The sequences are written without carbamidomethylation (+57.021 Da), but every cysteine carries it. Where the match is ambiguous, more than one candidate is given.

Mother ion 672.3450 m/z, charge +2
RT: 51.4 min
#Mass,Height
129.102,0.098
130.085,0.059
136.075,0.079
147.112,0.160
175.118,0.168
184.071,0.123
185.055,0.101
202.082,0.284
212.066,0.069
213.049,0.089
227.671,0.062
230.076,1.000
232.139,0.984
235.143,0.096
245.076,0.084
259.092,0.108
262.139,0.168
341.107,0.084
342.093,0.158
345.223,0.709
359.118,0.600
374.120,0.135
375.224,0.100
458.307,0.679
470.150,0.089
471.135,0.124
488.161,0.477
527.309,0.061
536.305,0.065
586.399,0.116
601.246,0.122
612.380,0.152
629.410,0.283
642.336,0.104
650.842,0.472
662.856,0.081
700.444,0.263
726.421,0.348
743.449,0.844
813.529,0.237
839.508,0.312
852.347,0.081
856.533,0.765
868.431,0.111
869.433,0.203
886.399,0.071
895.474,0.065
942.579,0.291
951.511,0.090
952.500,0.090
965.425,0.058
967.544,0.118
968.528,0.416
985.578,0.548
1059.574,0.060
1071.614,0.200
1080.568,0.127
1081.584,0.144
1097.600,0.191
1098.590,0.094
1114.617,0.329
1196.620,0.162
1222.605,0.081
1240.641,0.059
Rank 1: NDEELNK(carb)LLGR 90%
Modified residues: carbamylation on K7
Elemental formula: C55H94N18O21
Calculated monoisotopic mass: 1342.6841 Da
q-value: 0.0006
Measured neutral mass: 1342.675 Da
Ions assigned:
- 175.118: y1
- 202.082: a2
- 212.066: b2-H2O
- 213.049: b2-NH3
- 230.076: b2
- 232.139: y2
- 245.076: internal DE
- 259.092: internal EE
- 341.107: b3-H2O
- 342.093: b3-NH3
- 345.223: y3
- 359.118: b3
- 374.120: internal DEE
- 458.307: y4
- 470.150: b4-H2O
- 471.135: b4-NH3
- 488.161: b4
- 601.246: b5
- 612.380: y5-NH3
- 629.410: y5
- 726.421: y6-NH3
- 743.449: y6
- 839.508: y7-NH3
- 856.533: y7
- 985.578: y8
- 1097.600: y9-NH3
- 1114.617: y9

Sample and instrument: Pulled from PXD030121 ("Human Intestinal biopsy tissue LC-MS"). Species: Homo sapiens. The sample: material: colon biopsy tissue; clinical group: severe ulcerative colitis; treatment: none (no infliximab history). Protein cleavage by trypsin. The spectra come from Orbitrap Exploris 480, and fragmentation was by HCD.